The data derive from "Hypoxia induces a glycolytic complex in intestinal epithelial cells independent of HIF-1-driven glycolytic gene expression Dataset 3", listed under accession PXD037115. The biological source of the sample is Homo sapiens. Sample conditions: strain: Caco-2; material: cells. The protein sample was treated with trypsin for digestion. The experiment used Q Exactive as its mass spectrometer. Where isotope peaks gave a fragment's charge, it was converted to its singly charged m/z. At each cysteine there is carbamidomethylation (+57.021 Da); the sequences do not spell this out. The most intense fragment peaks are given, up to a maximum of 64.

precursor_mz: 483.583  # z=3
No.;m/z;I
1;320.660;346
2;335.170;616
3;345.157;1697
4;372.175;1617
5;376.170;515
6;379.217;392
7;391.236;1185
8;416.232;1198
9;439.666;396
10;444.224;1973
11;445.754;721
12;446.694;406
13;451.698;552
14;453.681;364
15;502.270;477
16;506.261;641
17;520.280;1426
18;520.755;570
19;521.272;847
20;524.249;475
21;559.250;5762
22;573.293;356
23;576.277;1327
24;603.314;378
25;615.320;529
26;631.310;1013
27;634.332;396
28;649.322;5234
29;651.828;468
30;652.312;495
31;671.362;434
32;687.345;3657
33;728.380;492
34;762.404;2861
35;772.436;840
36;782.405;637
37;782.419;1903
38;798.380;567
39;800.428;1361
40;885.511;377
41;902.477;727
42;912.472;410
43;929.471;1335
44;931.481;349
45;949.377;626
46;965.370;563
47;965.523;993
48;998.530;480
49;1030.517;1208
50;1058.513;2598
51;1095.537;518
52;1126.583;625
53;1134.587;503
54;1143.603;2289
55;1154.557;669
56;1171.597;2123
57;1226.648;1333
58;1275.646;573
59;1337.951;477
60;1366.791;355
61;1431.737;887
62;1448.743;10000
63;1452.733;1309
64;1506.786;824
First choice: [Acetyl]-MASINRTIEIMK
Probability: 0.85
PTMs: acetylation on the N-terminus
Molecular formula: C61H109N17O19S2
Calculated monoisotopic mass: 1447.7527 Da
Explained intensity: 40%
Backbone bonds with an ion: 5 of 11
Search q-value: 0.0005
Organism: Homo sapiens
Neutral mass: 1447.727 Da
Order taken from the database: M1-N5, R6-I8
Peak identities:
  391.236 y3
  445.754 y7^2
  502.270 y4-H2O
  520.280 y4
  520.755 b9-H2O^2
  559.250 b5
  651.828 b11^2
  798.380 b7-H2O
  912.472 b8-NH3
  929.471 b8
  1058.513 b9
  1143.603 a10
  1154.557 b10-NH3
  1171.597 b10
  1448.743 parent